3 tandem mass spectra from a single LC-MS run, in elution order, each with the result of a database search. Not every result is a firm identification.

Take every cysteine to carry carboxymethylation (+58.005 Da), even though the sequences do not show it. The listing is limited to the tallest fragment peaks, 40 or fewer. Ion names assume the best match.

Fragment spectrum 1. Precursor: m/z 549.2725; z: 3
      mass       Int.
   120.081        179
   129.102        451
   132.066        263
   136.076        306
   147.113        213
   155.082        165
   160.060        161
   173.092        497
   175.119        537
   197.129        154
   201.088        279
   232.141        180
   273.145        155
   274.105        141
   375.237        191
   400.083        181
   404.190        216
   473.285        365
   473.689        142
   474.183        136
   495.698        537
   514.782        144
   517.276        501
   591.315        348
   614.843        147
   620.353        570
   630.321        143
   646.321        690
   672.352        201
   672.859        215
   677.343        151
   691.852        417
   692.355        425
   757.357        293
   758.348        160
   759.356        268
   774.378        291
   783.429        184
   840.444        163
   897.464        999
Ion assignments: no ion series assigned
Call: no reliable match

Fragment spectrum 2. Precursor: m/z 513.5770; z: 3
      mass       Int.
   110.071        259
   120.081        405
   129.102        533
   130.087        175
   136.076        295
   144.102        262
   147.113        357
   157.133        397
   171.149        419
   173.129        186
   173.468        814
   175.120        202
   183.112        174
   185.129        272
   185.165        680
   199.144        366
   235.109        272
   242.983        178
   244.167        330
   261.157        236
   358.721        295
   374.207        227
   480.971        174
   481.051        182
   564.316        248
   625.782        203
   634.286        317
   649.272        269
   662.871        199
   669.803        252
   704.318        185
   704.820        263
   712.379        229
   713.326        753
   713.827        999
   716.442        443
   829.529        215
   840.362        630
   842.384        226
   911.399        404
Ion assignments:
- 713.827: y13++ 13C
- 713.326: y13++
- 129.102: y1-H2O
- 120.081: F immonium
- 147.113: y1
- 244.167: y2
- 634.286: y11++
- 704.820: y13-NH3++
- 669.803: y12++
- 564.316: b6-H2O
- 842.384: y7
- 625.782: y11-NH3++
- 173.129: a2
- 704.318: y13-H2O++
- 130.087: y1-NH3
- 183.112: b2-H2O
Call: ISAPNVDFNLEGPK, carrying a calcium ion in place of two protons (+37.947 Da) at an undetermined site [uncertain, 40%] / other [uncertain, 60%]

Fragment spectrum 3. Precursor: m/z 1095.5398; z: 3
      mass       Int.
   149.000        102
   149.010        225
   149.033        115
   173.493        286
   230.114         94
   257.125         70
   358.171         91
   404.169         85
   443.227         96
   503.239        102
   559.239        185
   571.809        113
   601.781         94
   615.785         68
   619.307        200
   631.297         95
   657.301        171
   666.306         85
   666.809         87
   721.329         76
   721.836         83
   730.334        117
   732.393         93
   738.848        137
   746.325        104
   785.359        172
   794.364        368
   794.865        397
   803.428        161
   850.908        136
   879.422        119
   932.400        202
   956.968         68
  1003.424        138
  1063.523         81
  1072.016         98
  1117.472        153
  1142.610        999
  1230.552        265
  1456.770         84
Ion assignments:
- 1142.610: y10
- 794.865: b15++ 13C
- 794.364: b15++
- 1230.552: b12
- 619.307: y5
- 559.239: b11++
- 785.359: b15-H2O++
- 657.301: b13-H2O++
- 803.428: y7
- 1117.472: b11
- 1003.424: b9
- 850.908: b16++
- 879.422: b17++
- 730.334: b14++
- 571.809: y10++
- 746.325: b6
- 503.239: b4
- 1072.016: b21++
- 631.297: b5
- 230.114: int. TQ
- 732.393: y6
- 358.171: int. TQQ
- 666.809: b13++ 13C
- 666.306: b13++
- 404.169: b3
- 1456.770: y13
- 721.836: b14-H2O++ 13C
- 721.329: b14-H2O++
- 257.125: int. QQ
- 615.785: b12++
Call: (fo)-HTHVQDGEAGGITQQIGATNVPLEAINEQTK [probable, 85%] / other [outside chance, 15%]
PTMs: formylation on the N-terminus
Molecular formula: C138H222N42O51
Cleavages seen: 17 of 30
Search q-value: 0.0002
Species: Homo sapiens

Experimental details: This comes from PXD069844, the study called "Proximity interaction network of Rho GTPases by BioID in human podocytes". The specimen is from Homo sapiens. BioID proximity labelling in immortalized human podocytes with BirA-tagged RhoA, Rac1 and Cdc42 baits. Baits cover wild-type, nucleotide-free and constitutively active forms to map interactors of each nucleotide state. Sample conditions: material: immortalized podocytes, streptavidin pulldown; treatment: BioID bait Cdc42; genotype: wild type. The protease used was trypsin. Instrument = Orbitrap Fusion.